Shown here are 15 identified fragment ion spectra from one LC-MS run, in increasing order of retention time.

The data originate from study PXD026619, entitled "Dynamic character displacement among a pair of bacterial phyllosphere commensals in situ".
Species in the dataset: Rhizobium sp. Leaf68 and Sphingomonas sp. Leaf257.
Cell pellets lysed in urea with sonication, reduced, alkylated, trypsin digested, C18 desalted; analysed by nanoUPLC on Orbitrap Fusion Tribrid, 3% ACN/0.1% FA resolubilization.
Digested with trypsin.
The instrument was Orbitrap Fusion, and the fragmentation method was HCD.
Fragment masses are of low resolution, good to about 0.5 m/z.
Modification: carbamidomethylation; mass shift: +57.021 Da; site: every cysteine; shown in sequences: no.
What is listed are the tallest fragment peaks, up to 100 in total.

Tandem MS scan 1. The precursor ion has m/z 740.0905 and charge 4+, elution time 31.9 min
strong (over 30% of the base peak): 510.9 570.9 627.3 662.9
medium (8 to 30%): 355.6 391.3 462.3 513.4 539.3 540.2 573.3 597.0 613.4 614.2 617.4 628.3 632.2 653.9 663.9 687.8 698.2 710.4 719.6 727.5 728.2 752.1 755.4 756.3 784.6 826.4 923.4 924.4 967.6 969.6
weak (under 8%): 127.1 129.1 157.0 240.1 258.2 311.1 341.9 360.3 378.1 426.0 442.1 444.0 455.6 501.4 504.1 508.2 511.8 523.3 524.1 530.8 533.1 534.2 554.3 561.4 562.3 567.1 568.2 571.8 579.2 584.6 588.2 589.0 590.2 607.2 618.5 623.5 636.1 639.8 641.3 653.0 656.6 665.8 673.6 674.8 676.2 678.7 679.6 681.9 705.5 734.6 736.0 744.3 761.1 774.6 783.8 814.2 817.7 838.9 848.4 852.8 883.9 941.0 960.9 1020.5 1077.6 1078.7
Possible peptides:
  RTEADHAEDDIAIEQADGPPAGGSGHGGAR, probability 99%
Modifications: none | Calculated mass: 2956.3296 Da | Backbone bonds with an ion: 20 of 29
Identified fragments: 360.3: y4, 554.3: y6, 641.3: y7, 698.2: y8, 755.4: y9, 826.4: y10, 923.4: y11, 462.3: y11(2+), 1020.5: y12, 510.9: y12(2+), 1077.6: y13, 597.0: y14(2+), 632.2: y15(2+), 258.2: b2, 573.3: b5, 710.4: b6, 355.6: b6(2+), 391.3: b7(2+), 513.4: b9(2+), 570.9: b10(2+), 627.3: b11(2+), 662.9: b12(2+), 719.6: b13(2+), 969.6: b18(2+), 752.1: y17-H2O(2+), 756.3: y9 13C, 924.4: y11 13C, 1078.7: y13 13C

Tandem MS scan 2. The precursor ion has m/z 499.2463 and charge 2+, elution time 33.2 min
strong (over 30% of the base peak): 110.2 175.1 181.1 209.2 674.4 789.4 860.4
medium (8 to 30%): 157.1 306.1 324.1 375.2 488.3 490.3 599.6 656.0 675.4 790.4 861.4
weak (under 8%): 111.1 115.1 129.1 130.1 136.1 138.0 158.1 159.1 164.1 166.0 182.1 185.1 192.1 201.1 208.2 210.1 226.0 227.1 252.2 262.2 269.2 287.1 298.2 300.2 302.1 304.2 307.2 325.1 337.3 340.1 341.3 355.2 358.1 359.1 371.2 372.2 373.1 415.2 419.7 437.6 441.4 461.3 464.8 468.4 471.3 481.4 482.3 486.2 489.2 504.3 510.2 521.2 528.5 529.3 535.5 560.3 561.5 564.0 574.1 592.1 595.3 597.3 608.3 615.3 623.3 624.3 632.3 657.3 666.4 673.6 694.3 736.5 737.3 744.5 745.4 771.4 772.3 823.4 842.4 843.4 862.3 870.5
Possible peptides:
  HADWLAER, probability 99%
Modifications: none | Calculated mass: 996.4777 Da | Backbone bonds with an ion: 7 of 7
Identified fragments: 175.1: y1, 304.2: y2, 375.2: y3, 488.3: y4, 674.4: y5, 789.4: y6, 860.4: y7, 209.2: b2, 324.1: b3, 510.2: b4, 623.3: b5, 694.3: b6, 823.4: b7, 157.1: y1-H2O, 287.1: y2-NH3, 358.1: y3-NH3, 471.3: y4-NH3, 772.3: y6-NH3, 306.1: b3-H2O, 181.1: a2, 595.3: a5, 490.3: precursor-H2O(2+), 359.1: y3-NH3 13C, 489.2: y4 13C, 624.3: b5 13C, 675.4: y5 13C, 790.4: y6 13C, 861.4: y7 13C

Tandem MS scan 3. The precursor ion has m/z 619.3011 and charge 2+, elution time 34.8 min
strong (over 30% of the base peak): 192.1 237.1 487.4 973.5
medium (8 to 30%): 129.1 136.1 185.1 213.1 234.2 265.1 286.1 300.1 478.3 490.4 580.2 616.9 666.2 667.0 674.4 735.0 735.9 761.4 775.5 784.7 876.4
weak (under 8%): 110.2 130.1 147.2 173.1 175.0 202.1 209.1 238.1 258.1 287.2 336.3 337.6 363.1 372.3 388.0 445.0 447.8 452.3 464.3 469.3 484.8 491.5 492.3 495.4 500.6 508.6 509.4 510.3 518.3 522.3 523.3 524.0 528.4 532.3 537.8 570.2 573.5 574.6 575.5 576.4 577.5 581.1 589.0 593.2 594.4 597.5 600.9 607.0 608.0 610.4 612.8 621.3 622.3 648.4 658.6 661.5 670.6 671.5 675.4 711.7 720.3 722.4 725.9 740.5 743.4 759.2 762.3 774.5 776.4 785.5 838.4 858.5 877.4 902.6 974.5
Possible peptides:
  YTPDSPLTESK, probability 99%
Modifications: none | Calculated mass: 1236.5874 Da | Backbone bonds with an ion: 8 of 10
Identified fragments: 147.2: y1, 234.2: y2, 363.1: y3, 464.3: y4, 674.4: y6, 761.4: y7, 876.4: y8, 973.5: y9, 487.4: y9(2+), 265.1: b2, 129.1: y1-H2O, 743.4: y7-H2O, 858.5: y8-H2O, 478.3: y9-H2O(2+), 237.1: a2, 675.4: y6 13C, 762.3: y7 13C, 877.4: y8 13C, 974.5: y9 13C

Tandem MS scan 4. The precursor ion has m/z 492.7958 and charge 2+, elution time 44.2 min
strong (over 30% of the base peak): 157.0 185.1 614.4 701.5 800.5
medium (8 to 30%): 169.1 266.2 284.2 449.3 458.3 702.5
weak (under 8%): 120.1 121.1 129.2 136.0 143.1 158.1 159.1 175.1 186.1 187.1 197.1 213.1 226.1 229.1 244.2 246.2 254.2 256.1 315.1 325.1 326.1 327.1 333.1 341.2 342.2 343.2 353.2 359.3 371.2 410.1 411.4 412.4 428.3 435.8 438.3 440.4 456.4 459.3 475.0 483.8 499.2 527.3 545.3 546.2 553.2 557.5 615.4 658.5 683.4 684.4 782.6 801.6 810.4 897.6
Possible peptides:
  SPVSGVVLAR, probability 99%
Modifications: none | Calculated mass: 983.5764 Da | Backbone bonds with an ion: 9 of 9
Identified fragments: 175.1: y1, 246.2: y2, 359.3: y3, 458.3: y4, 557.5: y5, 614.4: y6, 701.5: y7, 800.5: y8, 897.6: y9, 449.3: y9(2+), 185.1: b2, 284.2: b3, 371.2: b4, 428.3: b5, 527.3: b6, 683.4: y7-H2O, 266.2: b3-H2O, 353.2: b4-H2O, 410.1: b5-H2O, 157.0: a2, 343.2: a4, 459.3: y4 13C, 615.4: y6 13C, 702.5: y7 13C, 801.6: y8 13C

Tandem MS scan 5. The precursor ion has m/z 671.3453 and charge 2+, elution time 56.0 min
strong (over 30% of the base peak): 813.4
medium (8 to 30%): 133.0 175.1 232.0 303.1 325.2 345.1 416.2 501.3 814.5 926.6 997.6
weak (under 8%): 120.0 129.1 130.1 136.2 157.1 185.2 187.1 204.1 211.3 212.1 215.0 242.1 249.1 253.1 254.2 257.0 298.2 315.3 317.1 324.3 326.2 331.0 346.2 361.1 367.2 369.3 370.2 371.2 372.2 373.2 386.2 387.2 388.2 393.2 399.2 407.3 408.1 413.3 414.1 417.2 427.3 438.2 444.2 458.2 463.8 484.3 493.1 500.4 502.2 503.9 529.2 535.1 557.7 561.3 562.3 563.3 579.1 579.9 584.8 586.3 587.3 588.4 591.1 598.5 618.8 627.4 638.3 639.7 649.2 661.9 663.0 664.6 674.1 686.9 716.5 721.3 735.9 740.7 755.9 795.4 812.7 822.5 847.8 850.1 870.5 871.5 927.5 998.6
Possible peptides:
  LACALPESLPDR, probability 99%
Modifications: only the fixed ones | Calculated mass: 1340.6758 Da | Backbone bonds with an ion: 9 of 11
Identified fragments: 175.1: y1, 387.2: y3, 500.4: y4, 587.3: y5, 716.5: y6, 813.4: y7, 407.3: y7(2+), 926.6: y8, 463.8: y8(2+), 997.6: y9, 185.2: b2, 345.1: b3, 416.2: b4, 529.2: b5, 369.3: y3-H2O, 795.4: y7-H2O, 501.3: a5, 417.2: b4 13C, 588.4: y5 13C, 814.5: y7 13C, 927.5: y8 13C, 998.6: y9 13C

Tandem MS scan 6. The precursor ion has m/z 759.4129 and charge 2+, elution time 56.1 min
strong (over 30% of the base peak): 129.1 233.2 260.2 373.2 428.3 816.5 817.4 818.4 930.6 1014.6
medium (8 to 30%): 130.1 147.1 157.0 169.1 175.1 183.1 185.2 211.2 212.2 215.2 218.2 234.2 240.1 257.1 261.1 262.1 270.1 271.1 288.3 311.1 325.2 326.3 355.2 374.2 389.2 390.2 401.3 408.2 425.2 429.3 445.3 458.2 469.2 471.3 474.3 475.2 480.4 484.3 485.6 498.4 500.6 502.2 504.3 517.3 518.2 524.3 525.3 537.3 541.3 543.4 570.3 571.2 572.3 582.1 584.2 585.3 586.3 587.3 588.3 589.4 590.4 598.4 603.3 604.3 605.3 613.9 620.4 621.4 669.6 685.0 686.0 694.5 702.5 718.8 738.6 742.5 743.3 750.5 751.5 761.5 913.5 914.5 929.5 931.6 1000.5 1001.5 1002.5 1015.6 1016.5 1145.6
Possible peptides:
  MKLMTGNSNLPLAK, probability 99%
Modifications: none | Calculated mass: 1516.8106 Da | Backbone bonds with an ion: 9 of 13
Identified fragments: 147.1: y1, 218.2: y2, 428.3: y4, 541.3: y5, 742.5: y7, 913.5: y9, 1014.6: y10, 1145.6: y11, 260.2: b2, 373.2: b3, 504.3: b4, 605.3: b5, 129.1: y1-H2O, 355.2: b3-H2O, 587.3: b5-H2O, 588.3: b5-NH3, 750.5: precursor-H2O(2+), 374.2: b3 13C, 1015.6: y10 13C

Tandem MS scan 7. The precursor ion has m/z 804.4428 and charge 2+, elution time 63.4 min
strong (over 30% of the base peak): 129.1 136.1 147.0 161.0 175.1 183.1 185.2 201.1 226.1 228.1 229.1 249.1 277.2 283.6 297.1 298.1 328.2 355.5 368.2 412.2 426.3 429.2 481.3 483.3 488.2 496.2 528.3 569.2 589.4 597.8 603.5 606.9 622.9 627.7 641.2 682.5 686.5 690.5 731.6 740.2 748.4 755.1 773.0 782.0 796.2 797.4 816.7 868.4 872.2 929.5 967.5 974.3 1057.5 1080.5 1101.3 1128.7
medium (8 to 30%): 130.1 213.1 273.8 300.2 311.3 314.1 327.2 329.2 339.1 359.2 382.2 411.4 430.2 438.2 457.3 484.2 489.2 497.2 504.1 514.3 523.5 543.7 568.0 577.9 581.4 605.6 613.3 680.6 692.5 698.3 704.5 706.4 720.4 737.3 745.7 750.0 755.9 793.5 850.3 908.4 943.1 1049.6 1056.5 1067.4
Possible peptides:
  DLVEALVADGHKVNK, probability 98%
Modifications: none | Calculated mass: 1606.8679 Da | Backbone bonds with an ion: 10 of 14
Identified fragments: 147.0: y1, 488.2: y4, 682.5: y6, 797.4: y7, 868.4: y8, 967.5: y9, 1080.5: y10, 690.5: y13(2+), 229.1: b2, 328.2: b3, 457.3: b4, 528.3: b5, 129.1: y1-H2O, 793.5: b8-H2O, 908.4: b9-H2O, 201.1: a2, 300.2: a3, 613.3: a6

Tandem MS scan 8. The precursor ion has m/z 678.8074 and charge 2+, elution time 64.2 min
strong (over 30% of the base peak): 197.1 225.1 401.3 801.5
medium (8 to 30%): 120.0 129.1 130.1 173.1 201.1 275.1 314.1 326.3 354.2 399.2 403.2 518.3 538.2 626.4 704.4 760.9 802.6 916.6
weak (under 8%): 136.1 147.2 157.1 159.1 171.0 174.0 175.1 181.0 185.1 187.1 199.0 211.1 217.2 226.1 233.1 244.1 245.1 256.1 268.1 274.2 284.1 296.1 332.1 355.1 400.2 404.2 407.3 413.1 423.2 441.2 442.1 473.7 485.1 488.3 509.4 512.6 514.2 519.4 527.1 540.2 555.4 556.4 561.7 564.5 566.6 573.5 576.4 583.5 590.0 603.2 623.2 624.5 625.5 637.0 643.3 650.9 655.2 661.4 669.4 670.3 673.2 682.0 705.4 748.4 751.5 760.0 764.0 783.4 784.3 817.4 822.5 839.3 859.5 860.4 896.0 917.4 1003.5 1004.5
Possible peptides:
  (pyro)-QLESDPWDGAGAK, probability 99%
Modifications: cyclisation to pyroglutamate on the N-terminus | Calculated mass: 1355.5994 Da | Backbone bonds with an ion: 9 of 12
Identified fragments: 147.2: y1, 275.1: y3, 403.2: y5, 518.3: y6, 704.4: y7, 801.5: y8, 401.3: y8(2+), 916.6: y9, 1003.5: y10, 225.1: b2, 354.2: b3, 441.2: b4, 839.3: b7, 129.1: y1-H2O, 201.1: y2-NH3, 783.4: y8-H2O, 423.2: b4-H2O, 538.2: b5-H2O, 197.1: a2, 326.3: a3, 159.1: imm W, 355.1: b3 13C, 404.2: y5 13C, 519.4: y6 13C, 705.4: y7 13C, 802.6: y8 13C, 917.4: y9 13C, 1004.5: y10 13C

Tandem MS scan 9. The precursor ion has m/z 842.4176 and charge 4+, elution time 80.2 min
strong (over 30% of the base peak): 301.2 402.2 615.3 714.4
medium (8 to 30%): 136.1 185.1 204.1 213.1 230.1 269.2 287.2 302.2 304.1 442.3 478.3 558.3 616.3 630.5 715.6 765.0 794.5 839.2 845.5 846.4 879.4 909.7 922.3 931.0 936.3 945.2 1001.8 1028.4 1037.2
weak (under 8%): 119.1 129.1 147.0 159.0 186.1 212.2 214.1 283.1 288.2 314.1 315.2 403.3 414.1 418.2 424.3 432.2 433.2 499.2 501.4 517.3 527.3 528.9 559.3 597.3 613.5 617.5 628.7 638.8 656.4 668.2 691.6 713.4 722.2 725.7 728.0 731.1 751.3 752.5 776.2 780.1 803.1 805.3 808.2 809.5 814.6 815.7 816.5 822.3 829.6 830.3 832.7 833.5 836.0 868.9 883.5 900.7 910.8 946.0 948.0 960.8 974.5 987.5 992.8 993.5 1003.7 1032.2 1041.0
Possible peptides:
  VITQGMTGETGTFHTQQALAYGTQMVGGVTPGK, probability 99%
Modifications: none | Calculated mass: 3365.6384 Da | Backbone bonds with an ion: 18 of 32
Identified fragments: 147.0: y1, 204.1: y2, 301.2: y3, 402.2: y4, 501.4: y5, 558.3: y6, 615.3: y7, 714.4: y8, 845.5: y9, 765.0: y22(3+), 213.1: b2, 314.1: b3, 442.3: b4, 499.2: b5, 630.5: b6, 909.7: b17(2+), 1001.8: b19(2+), 1037.2: b20(2+), 597.3: y7-H2O, 424.3: b4-H2O, 713.4: b7-H2O, 185.1: a2, 945.2: b18(2+) or y19-H2O(2+), 136.1: imm Y, 403.3: y4 13C, 559.3: y6 13C, 616.3: y7 13C, 715.6: y8 13C, 846.4: y9 13C

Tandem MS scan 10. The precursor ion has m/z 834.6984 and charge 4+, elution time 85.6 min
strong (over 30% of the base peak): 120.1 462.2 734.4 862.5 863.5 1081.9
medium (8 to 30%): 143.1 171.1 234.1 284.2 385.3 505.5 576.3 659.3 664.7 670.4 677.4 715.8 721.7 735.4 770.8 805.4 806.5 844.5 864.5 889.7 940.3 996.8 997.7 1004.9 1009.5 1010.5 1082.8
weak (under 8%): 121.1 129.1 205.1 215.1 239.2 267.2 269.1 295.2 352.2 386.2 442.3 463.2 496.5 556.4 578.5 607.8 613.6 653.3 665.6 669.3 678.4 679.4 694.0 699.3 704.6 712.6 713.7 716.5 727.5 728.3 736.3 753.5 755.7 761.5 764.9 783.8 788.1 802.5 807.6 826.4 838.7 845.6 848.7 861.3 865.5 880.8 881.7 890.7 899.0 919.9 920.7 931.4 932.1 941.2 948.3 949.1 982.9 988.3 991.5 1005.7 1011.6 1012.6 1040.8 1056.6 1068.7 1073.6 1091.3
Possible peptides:
  AVITGNLTIKDQTKPVTLNATFFGAGTNPMSK, probability 99%
Modifications: none | Calculated mass: 3334.7595 Da | Backbone bonds with an ion: 15 of 31
Identified fragments: 234.1: y2, 462.2: y4, 576.3: y5, 677.4: y6, 734.4: y7, 805.4: y8, 862.5: y9, 1009.5: y10, 505.5: y10(2+), 171.1: b2, 284.2: b3, 385.3: b4, 442.3: b5, 556.4: b6, 669.3: b7, 1004.9: b19(2+), 670.4: b19(3+), 129.1: y1-H2O, 659.3: y6-H2O, 143.1: a2, 844.5: b24(3+) or y9-H2O, 120.1: imm F, 463.2: y4 13C, 735.4: y7 13C, 806.5: y8 13C, 863.5: y9 13C, 1010.5: y10 13C

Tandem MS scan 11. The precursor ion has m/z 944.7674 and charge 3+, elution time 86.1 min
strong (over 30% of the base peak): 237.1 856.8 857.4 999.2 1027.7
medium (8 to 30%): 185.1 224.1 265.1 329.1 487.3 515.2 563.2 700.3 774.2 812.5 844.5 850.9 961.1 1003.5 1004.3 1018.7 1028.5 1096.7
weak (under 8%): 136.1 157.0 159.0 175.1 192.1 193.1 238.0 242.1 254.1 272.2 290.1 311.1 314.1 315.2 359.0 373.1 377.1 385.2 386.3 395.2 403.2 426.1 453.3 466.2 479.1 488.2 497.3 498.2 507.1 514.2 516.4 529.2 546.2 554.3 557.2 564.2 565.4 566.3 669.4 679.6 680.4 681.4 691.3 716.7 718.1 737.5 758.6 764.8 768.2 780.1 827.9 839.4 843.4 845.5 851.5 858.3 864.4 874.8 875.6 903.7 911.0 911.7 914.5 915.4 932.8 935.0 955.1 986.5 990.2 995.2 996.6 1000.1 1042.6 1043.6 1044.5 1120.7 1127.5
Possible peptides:
  TYPSGSWGPSSAIALTERDGVHWQDD, probability 90%
Modifications: none | Calculated mass: 2831.2787 Da | Backbone bonds with an ion: 7 of 25
Identified fragments: 377.1: y3, 563.2: y4, 700.3: y5, 1127.5: y9, 999.2: y18(2+), 1027.7: y19(2+), 265.1: b2, 1018.7: y19-H2O(2+), 850.9: y24-H2O(3+), 844.5: b17-H2O(2+), 237.1: a2, 136.1: imm Y, 159.0: imm W, 564.2: y4 13C

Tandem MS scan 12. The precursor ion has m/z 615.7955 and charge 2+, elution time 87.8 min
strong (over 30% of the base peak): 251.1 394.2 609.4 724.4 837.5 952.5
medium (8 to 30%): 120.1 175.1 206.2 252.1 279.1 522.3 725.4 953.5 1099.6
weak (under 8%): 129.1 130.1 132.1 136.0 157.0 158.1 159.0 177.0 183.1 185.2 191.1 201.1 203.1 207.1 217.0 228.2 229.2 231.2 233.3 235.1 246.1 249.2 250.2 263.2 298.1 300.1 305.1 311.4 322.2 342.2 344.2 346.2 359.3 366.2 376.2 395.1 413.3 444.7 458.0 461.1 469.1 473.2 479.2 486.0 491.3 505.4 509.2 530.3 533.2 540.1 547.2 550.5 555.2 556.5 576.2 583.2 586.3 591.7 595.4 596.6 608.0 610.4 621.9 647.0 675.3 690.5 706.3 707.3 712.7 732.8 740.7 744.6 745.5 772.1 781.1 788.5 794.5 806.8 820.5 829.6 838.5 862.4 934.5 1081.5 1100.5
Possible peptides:
  MFDLDSYLAR, probability 99%
Modifications: none | Calculated mass: 1229.5751 Da | Backbone bonds with an ion: 9 of 9
Identified fragments: 175.1: y1, 246.1: y2, 359.3: y3, 522.3: y4, 609.4: y5, 724.4: y6, 837.5: y7, 952.5: y8, 1099.6: y9, 279.1: b2, 394.2: b3, 158.1: y1-NH3, 229.2: y2-NH3, 342.2: y3-NH3, 706.3: y6-H2O, 934.5: y8-H2O, 376.2: b3-H2O, 251.1: a2, 479.2: a4, 120.1: imm F, 136.0: imm Y, 395.1: b3 13C, 610.4: y5 13C, 707.3: y6-H2O 13C, 725.4: y6 13C, 838.5: y7 13C, 953.5: y8 13C, 1100.5: y9 13C

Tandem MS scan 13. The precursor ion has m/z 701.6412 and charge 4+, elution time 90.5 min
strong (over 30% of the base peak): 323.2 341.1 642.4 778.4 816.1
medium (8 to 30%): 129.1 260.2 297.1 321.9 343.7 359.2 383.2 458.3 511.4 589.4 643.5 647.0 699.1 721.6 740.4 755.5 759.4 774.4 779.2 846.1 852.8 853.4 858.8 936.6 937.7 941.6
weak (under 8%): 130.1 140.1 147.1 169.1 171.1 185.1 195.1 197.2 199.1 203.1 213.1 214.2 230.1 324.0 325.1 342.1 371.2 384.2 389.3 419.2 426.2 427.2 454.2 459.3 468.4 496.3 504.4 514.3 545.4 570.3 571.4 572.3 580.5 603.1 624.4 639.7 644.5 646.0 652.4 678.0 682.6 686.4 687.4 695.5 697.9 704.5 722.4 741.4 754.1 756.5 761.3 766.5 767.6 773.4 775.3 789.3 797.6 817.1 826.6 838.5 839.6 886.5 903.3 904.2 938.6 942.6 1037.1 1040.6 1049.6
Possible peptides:
  ETQLGLMRPGQPVKIDVDALPGVEIK, probability 99%
Modifications: none | Calculated mass: 2802.5314 Da | Backbone bonds with an ion: 13 of 25
Identified fragments: 147.1: y1, 260.2: y2, 389.3: y3, 545.4: y5, 755.5: y7, 826.6: y8, 941.6: y9, 1040.6: y10, 699.1: y13(2+), 778.4: y22(3+), 858.8: y24(3+), 359.2: b3, 773.4: b7, 129.1: y1-H2O, 371.2: y3-H2O, 213.1: b2-H2O, 341.1: b3-H2O, 454.2: b4-H2O, 511.4: b5-H2O, 203.1: a2, 321.9: y6(2+) or b6(2+), 642.4: y6 or b6, 721.6: y20(3+) or b20(3+), 759.4: y21(3+) or b14-H2O(2+), 816.1: y23(3+) or b15-H2O(2+), 756.5: y7 13C, 942.6: y9 13C

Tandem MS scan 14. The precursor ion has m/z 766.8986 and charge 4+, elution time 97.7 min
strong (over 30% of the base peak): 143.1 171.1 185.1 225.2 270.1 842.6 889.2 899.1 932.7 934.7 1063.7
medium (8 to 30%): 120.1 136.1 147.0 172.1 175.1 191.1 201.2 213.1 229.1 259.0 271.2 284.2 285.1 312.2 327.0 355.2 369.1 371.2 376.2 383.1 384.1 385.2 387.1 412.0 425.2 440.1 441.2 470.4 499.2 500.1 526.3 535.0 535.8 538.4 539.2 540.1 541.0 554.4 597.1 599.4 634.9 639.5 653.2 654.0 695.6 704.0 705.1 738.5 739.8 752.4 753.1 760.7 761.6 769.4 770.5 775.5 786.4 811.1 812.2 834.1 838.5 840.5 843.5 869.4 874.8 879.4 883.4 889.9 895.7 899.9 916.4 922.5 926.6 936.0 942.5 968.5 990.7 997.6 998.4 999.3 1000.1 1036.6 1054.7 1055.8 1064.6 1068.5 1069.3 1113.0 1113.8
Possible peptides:
  VAVIGGGNTAVEEALYLTNHSDDVTLIHR, probability 99%
Modifications: none | Calculated mass: 3063.5625 Da | Backbone bonds with an ion: 18 of 28
Identified fragments: 175.1: y1, 312.2: y2, 425.2: y3, 538.4: y4, 639.5: y5, 738.5: y6, 968.5: y8, 842.6: y14(2+), 899.1: y15(2+), 934.7: y16(2+), 999.3: y17(2+), 1063.7: y18(2+), 1113.0: y19(2+), 932.7: y26(3+), 171.1: b2, 270.1: b3, 383.1: b4, 554.4: b7, 769.4: b9, 840.5: b10, 1068.5: b12, 634.9: b14(2+), 922.5: b11-NH3, 143.1: a2, 136.1: imm Y

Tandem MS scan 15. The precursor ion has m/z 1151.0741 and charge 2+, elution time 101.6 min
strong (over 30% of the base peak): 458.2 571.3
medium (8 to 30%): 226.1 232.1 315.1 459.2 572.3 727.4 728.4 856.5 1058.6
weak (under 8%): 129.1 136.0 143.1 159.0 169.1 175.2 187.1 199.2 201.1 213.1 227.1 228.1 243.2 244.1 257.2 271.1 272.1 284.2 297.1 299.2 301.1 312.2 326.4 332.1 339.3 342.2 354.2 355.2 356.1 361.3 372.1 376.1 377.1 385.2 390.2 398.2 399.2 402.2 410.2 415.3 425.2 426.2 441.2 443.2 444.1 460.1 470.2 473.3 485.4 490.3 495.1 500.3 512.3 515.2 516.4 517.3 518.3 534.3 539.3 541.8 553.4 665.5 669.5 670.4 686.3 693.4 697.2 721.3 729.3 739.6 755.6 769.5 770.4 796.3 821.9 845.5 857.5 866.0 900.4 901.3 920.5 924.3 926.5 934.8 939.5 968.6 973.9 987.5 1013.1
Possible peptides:
  ATAAQQDTLLTEAMEGVLPEGR, probability 99%
Modifications: none | Calculated mass: 2300.1318 Da | Backbone bonds with an ion: 14 of 21
Identified fragments: 175.2: y1, 232.1: y2, 361.3: y3, 458.2: y4, 670.4: y6, 727.4: y7, 856.5: y8, 987.5: y9, 1058.6: y10, 244.1: b3, 315.1: b4, 443.2: b5, 686.3: b7, 900.4: b9, 226.1: b3-H2O, 297.1: b4-H2O, 425.2: b5-H2O, 415.3: a5, 571.3: y5 or b6, 459.2: y4 13C, 857.5: y8 13C